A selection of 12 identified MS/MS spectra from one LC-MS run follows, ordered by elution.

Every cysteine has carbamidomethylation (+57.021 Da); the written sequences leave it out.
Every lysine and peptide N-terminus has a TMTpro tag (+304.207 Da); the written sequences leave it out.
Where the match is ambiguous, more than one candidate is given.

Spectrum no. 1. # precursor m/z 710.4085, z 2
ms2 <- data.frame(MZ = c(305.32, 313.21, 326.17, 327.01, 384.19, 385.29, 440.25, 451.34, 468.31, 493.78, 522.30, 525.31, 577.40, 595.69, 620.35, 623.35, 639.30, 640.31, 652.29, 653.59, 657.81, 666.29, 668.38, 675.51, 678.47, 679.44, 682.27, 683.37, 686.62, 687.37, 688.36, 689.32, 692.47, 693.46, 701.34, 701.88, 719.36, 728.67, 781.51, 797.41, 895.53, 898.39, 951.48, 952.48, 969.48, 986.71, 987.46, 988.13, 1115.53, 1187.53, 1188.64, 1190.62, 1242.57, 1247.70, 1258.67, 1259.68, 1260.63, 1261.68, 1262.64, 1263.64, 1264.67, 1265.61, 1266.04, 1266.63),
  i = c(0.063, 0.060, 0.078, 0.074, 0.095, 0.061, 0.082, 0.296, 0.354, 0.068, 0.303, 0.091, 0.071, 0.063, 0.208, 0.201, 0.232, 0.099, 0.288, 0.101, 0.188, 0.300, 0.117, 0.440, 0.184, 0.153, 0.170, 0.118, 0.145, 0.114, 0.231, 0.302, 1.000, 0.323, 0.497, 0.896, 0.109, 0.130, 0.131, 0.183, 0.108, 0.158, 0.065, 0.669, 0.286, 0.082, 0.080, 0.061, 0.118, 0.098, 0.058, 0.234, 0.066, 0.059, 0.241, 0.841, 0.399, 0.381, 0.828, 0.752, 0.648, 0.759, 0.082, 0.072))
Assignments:
mz,ion
451.34,y(1)
522.30,y(2)
623.35,y(3)
781.51,y(5)
895.53,y(6)
952.48,y(7)
468.31,b(1)
525.31,b(2)
639.30,b(3)
797.41,b(5)
898.39,b(6)
969.48,b(7)
951.48,b(7)-18
440.25,a(1)
701.34,prec-18(2+)
640.31,b(3) isotope
Peptide candidates:
1. YGNASTAK | very strong

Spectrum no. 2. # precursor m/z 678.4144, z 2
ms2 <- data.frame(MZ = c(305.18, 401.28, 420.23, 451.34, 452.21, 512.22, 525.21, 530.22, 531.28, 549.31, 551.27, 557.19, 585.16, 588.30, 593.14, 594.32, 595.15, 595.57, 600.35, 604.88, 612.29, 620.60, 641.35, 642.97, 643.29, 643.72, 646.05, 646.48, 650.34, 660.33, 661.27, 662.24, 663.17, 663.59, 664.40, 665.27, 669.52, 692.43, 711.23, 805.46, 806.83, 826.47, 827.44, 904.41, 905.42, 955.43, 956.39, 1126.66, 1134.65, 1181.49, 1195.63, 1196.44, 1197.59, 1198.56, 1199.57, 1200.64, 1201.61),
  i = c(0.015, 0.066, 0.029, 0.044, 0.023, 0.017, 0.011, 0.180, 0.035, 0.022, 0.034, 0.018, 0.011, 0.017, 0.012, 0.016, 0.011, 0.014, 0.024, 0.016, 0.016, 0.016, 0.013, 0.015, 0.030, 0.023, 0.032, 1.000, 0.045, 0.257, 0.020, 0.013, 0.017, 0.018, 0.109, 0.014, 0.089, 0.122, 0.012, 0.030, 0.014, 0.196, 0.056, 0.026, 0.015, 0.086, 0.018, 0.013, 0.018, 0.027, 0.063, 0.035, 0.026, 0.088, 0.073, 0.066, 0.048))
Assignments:
mz,ion
451.34,y(1)
692.43,y(4)
805.46,y(5)
452.21,b(1)
551.27,b(2)
664.40,b(3)
646.48,b(3)-18
669.52,prec-18(2+)
665.27,b(3) isotope
Peptide candidates:
1. M[Oxidation]VLPSGK | very strong

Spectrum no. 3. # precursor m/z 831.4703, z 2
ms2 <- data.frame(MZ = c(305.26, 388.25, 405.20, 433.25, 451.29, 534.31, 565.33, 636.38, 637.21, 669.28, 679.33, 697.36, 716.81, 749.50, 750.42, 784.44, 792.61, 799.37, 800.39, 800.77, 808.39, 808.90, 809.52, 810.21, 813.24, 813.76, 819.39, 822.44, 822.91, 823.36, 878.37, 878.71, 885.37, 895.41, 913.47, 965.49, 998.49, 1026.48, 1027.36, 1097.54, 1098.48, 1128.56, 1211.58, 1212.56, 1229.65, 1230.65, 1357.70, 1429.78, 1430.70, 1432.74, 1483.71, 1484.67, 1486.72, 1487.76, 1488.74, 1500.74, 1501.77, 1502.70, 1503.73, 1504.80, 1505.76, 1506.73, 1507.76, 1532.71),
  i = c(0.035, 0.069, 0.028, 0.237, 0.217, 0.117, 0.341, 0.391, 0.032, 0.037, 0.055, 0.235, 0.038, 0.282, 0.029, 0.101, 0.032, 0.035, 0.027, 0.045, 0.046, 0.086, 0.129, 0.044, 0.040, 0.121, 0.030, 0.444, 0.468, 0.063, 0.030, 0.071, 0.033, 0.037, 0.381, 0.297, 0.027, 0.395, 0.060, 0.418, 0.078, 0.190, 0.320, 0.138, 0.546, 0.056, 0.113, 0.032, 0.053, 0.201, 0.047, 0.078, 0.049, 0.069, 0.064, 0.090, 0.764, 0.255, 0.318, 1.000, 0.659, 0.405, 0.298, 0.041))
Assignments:
mz,ion
451.29,y(1)
565.33,y(2)
636.38,y(3)
749.50,y(4)
878.37,y(5)
965.49,y(6)
1128.56,y(7)
1229.65,y(8)
433.25,b(1)
534.31,b(2)
697.36,b(3)
784.44,b(4)
913.47,b(5)
1026.48,b(6)
1097.54,b(7)
1211.58,b(8)
679.33,b(3)-18
895.41,b(5)-18
405.20,a(1)
669.28,a(3)
885.37,a(5)
998.49,a(6)
822.91,prec-18(2+)
637.21,y(3) isotope
750.42,y(4) isotope
1027.36,b(6) isotope
1098.48,b(7) isotope
1212.56,b(8) isotope
1230.65,y(8) isotope
Peptide candidates:
1. QTYSELANK | very strong

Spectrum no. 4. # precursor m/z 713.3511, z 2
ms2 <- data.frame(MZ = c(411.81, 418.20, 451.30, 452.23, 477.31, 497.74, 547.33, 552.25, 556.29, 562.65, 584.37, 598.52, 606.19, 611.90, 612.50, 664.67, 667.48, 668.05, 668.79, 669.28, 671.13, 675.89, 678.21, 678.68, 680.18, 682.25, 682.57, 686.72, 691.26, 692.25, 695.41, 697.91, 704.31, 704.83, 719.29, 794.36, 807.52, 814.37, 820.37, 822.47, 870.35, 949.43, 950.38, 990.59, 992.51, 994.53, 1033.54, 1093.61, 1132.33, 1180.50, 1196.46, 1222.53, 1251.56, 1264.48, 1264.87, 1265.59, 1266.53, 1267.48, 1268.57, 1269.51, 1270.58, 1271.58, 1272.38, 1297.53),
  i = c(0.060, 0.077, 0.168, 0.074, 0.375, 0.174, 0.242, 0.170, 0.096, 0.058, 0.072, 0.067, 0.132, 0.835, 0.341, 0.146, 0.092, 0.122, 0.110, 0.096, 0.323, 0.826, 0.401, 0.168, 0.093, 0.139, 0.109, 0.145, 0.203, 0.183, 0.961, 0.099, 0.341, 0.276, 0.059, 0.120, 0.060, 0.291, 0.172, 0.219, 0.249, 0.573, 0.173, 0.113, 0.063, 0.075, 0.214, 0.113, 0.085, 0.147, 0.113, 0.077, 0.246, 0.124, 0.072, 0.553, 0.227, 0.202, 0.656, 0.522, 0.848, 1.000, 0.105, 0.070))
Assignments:
mz,ion
556.29,y(4)
719.29,y(5)
820.37,y(6)
949.43,y(7)
477.31,b(2)
606.19,b(3)
870.35,b(5)
1033.54,b(6)
1180.50,b(7)
1251.56,b(8)
704.31,prec-18(2+)
950.38,y(7) isotope
Peptide candidates:
1. GDETYYFAR | strong

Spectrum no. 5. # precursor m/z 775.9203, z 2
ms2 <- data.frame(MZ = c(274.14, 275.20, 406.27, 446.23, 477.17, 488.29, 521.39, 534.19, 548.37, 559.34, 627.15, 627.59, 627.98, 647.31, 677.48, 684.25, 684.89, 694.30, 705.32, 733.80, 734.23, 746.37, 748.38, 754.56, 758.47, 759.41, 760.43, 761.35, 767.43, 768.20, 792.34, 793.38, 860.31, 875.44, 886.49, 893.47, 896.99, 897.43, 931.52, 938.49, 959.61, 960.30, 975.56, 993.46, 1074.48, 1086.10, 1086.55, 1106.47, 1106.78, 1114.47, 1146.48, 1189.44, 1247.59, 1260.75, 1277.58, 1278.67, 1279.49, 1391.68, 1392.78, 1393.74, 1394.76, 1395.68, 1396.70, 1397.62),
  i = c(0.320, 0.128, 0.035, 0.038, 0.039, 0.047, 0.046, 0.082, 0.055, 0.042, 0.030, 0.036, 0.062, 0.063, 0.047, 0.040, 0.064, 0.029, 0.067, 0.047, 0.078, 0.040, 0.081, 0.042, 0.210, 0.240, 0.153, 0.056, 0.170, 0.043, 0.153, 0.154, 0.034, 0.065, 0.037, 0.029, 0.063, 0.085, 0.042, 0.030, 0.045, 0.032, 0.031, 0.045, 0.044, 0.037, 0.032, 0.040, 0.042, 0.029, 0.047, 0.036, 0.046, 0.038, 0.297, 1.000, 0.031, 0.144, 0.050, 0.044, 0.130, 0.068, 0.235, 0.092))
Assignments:
mz,ion
274.14,y(2)
446.23,y(4)
559.34,y(5)
759.41,y(7)
1074.48,y(10)
406.27,b(1)
477.17,b(2)
548.37,b(3)
677.48,b(4)
792.34,b(5)
893.47,b(6)
1277.58,b(10)
875.44,b(6)-18
760.43,y(7) isotope
Peptide candidates:
1. TAAEDTVLGDVR | very strong

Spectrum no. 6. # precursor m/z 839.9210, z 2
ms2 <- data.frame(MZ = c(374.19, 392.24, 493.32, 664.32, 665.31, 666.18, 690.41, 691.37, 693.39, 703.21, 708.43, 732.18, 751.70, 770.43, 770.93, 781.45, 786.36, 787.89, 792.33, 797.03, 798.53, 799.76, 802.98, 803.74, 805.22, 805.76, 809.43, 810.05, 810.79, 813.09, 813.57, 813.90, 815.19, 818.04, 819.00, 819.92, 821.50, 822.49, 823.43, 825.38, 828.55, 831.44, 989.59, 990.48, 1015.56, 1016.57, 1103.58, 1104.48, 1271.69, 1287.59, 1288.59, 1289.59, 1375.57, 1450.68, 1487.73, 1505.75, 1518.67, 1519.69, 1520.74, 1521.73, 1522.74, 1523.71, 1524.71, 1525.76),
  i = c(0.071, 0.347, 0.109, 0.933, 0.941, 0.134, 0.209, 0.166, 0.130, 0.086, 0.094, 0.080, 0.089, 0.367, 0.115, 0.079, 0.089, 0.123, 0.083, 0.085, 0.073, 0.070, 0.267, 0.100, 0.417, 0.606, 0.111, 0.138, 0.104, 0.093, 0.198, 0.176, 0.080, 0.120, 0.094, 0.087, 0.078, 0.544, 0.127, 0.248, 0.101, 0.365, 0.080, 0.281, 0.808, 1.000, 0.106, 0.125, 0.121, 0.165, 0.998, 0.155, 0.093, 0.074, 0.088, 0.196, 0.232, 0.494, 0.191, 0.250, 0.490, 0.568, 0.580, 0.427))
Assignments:
mz,ion
664.32,y(5)
989.59,y(8)
1103.58,y(9)
1287.59,y(11)
392.24,b(1)
690.41,b(4)
1015.56,b(7)
1288.59,b(9)
1375.57,b(10)
374.19,y(3)-17
770.43,b(5)-17
1271.69,b(9)-17
1487.73,b(11)-17
1289.59,b(9) isotope
Peptide candidates:
1. SPSNPLDSWSER | very strong

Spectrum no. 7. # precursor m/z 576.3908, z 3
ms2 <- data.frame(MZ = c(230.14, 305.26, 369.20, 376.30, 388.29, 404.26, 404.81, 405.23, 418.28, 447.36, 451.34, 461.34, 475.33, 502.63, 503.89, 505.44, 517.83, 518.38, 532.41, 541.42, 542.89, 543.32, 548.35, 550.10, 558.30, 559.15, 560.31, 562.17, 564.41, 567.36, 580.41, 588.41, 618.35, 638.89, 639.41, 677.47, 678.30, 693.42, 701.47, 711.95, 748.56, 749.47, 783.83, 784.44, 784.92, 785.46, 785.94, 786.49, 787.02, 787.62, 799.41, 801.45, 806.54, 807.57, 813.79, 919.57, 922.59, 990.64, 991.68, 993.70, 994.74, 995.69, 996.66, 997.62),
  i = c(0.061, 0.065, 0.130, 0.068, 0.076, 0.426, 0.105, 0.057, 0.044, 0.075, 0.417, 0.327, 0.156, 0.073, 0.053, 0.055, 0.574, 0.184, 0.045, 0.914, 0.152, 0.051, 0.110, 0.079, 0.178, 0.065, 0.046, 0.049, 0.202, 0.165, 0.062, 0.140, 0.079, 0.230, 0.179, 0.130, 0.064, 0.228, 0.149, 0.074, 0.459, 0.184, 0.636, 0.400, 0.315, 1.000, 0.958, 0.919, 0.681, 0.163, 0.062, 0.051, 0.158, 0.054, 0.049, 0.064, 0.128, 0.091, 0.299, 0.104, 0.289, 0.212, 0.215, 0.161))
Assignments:
mz,ion
451.34,y(1)
580.41,y(2)
693.42,y(3)
806.54,y(4)
404.26,y(4)(2+)
919.57,y(5)
990.64,y(6)
369.20,b(1)(2+)
404.81,b(2)(2+)
461.34,b(3)(2+)
517.83,b(4)(2+)
638.89,b(6)(2+)
807.57,y(4) isotope
Peptide candidates:
1. KALLLEK | very strong

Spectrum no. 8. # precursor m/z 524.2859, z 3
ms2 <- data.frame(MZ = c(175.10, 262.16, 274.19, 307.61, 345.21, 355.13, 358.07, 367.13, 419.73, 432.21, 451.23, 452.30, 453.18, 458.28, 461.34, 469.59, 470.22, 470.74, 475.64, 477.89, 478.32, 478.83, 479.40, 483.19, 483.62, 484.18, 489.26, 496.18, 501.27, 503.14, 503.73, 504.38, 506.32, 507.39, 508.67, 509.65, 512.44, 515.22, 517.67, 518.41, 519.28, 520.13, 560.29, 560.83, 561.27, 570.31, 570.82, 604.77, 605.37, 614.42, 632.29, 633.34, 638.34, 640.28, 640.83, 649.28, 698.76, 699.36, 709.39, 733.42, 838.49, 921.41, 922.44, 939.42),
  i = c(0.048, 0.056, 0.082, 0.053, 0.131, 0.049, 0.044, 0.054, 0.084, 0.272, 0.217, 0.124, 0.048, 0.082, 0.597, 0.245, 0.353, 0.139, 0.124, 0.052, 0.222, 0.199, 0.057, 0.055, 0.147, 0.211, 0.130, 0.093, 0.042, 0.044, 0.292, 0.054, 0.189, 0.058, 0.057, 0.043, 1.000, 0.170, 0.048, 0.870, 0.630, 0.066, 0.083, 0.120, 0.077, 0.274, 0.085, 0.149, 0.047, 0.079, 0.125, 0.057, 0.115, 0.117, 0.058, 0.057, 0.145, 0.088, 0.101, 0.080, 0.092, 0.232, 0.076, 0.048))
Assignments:
mz,ion
175.10,y(1)
274.19,y(2)
345.21,y(3)
432.21,y(4)
632.29,y(6)
733.42,y(7)
367.13,y(7)(2+)
638.34,b(3)
709.39,b(4)
838.49,b(5)
939.42,b(6)
470.22,b(6)(2+)
570.31,b(8)(2+)
649.28,b(10)(2+)
698.76,b(11)(2+)
501.27,y(5)-18
921.41,b(6)-18
461.34,b(6)-18(2+)
604.77,b(9)-18(2+)
640.28,b(10)-18(2+)
518.41,prec-18(3+)
633.34,y(6) isotope
922.44,b(6)-18 isotope
Peptide candidates:
1. AFDAETLSSAVR | very strong

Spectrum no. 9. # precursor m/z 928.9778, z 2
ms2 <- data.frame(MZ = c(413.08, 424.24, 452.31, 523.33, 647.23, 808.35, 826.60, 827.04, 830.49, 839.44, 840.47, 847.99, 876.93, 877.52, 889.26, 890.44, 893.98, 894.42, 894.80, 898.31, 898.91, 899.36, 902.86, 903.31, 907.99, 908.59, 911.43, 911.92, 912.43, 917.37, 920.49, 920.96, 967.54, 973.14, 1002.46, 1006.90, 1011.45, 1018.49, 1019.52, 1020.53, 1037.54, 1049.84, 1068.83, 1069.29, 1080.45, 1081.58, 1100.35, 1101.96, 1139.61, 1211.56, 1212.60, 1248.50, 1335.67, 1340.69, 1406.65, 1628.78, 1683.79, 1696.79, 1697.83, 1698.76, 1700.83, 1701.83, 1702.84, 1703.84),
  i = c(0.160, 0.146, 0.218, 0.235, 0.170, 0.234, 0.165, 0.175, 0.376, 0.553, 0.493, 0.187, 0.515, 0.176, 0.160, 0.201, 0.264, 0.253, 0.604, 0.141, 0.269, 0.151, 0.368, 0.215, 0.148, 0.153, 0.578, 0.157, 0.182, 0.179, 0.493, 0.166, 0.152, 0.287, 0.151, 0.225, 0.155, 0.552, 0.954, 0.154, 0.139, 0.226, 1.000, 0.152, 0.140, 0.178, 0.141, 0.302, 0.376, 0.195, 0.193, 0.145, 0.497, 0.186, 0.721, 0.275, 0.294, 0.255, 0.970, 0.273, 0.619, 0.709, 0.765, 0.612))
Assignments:
mz,ion
890.44,y(7)
1018.49,y(8)
452.31,b(1)
523.33,b(2)
839.44,b(5)
967.54,b(6)
1080.45,b(7)
1211.56,b(8)
424.24,a(1)
Peptide candidates:
1. FASNDQLMQTIER | strong

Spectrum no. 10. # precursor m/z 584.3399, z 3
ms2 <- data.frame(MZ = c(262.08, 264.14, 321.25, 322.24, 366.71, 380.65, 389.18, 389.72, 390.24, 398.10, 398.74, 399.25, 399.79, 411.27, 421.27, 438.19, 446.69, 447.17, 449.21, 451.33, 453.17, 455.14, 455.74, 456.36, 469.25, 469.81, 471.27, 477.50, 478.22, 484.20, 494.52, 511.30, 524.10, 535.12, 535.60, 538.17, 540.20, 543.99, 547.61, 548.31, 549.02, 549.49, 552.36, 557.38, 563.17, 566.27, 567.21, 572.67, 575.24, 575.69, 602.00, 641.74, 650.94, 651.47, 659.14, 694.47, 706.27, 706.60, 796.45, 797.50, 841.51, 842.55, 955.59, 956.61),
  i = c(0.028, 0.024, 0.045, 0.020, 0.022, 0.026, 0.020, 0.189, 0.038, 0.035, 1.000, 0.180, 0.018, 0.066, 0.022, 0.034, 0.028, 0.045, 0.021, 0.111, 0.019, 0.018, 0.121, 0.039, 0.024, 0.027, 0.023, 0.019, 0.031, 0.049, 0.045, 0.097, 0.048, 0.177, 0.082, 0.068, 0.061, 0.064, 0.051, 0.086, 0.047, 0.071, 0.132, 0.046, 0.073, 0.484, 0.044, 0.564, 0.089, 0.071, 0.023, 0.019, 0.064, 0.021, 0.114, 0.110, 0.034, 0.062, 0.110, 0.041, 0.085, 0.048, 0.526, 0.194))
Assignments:
mz,ion
451.33,y(1)
552.36,y(2)
796.45,y(4)
398.74,y(4)(2+)
455.74,y(5)(2+)
694.47,b(3)
841.51,b(4)
421.27,b(4)(2+)
955.59,b(5)
650.94,b(8)(2+)
389.72,y(4)-18(2+)
797.50,y(4) isotope
842.55,b(4) isotope
956.61,b(5) isotope
Peptide candidates:
1. YLLFNPM[Oxidation]TK | very strong

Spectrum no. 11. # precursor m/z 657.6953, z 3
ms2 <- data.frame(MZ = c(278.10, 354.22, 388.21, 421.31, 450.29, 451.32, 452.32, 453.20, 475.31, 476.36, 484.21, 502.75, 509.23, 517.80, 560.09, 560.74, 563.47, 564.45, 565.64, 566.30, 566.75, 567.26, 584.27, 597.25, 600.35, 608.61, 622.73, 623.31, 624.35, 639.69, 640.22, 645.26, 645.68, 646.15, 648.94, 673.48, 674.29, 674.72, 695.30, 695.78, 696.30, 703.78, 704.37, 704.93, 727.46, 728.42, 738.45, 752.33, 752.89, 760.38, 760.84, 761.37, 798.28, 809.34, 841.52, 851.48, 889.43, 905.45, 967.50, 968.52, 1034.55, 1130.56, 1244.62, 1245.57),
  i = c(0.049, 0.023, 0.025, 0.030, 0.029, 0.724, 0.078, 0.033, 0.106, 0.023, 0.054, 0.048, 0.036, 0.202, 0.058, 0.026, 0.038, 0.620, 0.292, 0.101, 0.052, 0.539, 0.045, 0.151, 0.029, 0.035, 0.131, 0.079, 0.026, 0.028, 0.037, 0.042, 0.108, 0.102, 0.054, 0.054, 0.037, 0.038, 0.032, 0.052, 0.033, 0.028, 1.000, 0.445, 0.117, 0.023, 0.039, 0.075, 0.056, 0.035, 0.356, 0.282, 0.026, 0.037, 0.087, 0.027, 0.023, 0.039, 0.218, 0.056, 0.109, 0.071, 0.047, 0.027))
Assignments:
mz,ion
451.32,y(1)
564.45,y(2)
727.46,y(3)
841.52,y(4)
421.31,y(4)(2+)
502.75,y(5)(2+)
809.34,b(4)
967.50,b(6)
484.21,b(6)(2+)
1130.56,b(7)
1244.62,b(8)
622.73,b(8)(2+)
704.37,b(9)(2+)
760.84,b(10)(2+)
475.31,b(6)-18(2+)
452.32,y(1) isotope
565.64,y(2) isotope
728.42,y(3) isotope
968.52,b(6) isotope
1245.57,b(8) isotope
Peptide candidates:
1. LEFDSAYNYLK | very strong

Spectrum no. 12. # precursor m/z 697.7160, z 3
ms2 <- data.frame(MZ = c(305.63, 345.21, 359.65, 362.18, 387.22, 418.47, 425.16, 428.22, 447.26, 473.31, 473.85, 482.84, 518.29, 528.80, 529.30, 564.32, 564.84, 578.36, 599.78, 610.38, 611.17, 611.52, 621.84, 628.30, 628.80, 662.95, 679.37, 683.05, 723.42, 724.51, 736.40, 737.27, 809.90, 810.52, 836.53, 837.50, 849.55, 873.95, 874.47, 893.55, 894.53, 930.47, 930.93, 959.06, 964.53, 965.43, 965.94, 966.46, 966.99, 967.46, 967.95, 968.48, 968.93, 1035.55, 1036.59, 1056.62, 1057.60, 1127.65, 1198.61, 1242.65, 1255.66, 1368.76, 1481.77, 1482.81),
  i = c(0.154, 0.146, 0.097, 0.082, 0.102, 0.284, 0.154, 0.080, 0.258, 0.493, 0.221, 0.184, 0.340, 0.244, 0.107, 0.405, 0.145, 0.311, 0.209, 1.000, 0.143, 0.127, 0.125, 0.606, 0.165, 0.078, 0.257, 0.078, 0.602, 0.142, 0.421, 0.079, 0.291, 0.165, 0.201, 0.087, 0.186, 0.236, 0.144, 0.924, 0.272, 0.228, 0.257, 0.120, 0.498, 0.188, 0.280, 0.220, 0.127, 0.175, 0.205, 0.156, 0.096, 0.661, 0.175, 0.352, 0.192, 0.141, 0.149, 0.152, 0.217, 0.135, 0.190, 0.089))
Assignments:
mz,ion
345.21,y(3)
473.31,y(4)
610.38,y(5)
723.42,y(6)
836.53,y(7)
893.55,y(8)
447.26,y(8)(2+)
1056.62,y(9)
528.80,y(9)(2+)
1127.65,y(10)
564.32,y(10)(2+)
1242.65,y(11)
621.84,y(11)(2+)
418.47,b(1)
578.36,b(2)
679.37,b(3)
736.40,b(4)
849.55,b(5)
964.53,b(6)
1035.55,b(7)
518.29,b(7)(2+)
1198.61,b(8)
599.78,b(8)(2+)
1255.66,b(9)
628.30,b(9)(2+)
1368.76,b(10)
1481.77,b(11)
809.90,b(12)(2+)
873.95,b(13)(2+)
930.93,b(14)(2+)
959.06,b(15)(2+)
724.51,y(6) isotope
737.27,b(4) isotope
894.53,y(8) isotope
965.43,b(6) isotope
1036.59,b(7) isotope
1057.60,y(9) isotope
1482.81,b(11) isotope
Peptide candidates:
1. ICTGLDAYGLLHQLGR | very strong

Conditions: The material is from Streptomyces formicae. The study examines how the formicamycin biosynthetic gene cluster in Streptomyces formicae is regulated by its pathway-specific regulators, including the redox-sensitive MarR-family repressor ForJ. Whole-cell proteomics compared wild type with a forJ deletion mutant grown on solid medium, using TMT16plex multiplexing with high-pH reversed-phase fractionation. The sample: material: whole-cell biomass; medium: SFM agar; time: 5 days growth. Digestion: trypsin. Setup: Orbitrap Eclipse, CID. Fragment tolerance: 0.5 m/z.